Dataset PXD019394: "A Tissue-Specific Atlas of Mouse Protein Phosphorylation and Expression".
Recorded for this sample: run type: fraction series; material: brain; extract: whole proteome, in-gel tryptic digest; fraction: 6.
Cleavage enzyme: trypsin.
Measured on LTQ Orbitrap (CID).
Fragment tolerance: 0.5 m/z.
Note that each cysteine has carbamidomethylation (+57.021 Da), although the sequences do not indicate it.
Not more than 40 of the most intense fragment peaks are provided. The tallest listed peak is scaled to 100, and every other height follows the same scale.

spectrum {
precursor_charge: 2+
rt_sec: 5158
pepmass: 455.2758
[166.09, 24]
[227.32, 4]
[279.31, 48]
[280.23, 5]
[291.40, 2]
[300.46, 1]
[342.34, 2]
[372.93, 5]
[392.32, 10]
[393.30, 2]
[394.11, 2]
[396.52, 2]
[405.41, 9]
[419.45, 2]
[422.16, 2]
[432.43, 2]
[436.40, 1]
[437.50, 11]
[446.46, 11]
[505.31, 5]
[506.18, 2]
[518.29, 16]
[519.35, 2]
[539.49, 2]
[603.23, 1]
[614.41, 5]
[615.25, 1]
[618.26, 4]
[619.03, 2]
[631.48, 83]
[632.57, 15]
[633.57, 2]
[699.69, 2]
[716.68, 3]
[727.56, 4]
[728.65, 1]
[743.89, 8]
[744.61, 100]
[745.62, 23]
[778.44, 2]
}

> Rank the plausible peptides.
LYQLLLF, probability 99%

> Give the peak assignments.
| m/z | ion |
|---|---|
| 166.09 | y1 |
| 279.31 | y2 |
| 392.32 | y3 |
| 393.30 | y3 M+1 |
| 405.41 | b3 |
| 446.46 | precursor-H2O++ |
| 505.31 | y4 |
| 506.18 | y4 M+1 |
| 518.29 | b4 |
| 519.35 | b4 M+1 |
| 614.41 | b5-NH3 |
| 615.25 | b5-NH3 M+1 |
| 631.48 | b5 |
| 632.57 | b5 M+1 |
| 716.68 | a6 |
| 727.56 | b6-NH3 |
| 728.65 | b6-NH3 M+1 |
| 744.61 | b6 |
| 745.62 | b6 M+1 |

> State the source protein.
Amino acid transporter heavy chain SLC3A2 (Slc3a2, P10852), residues 346 to 352.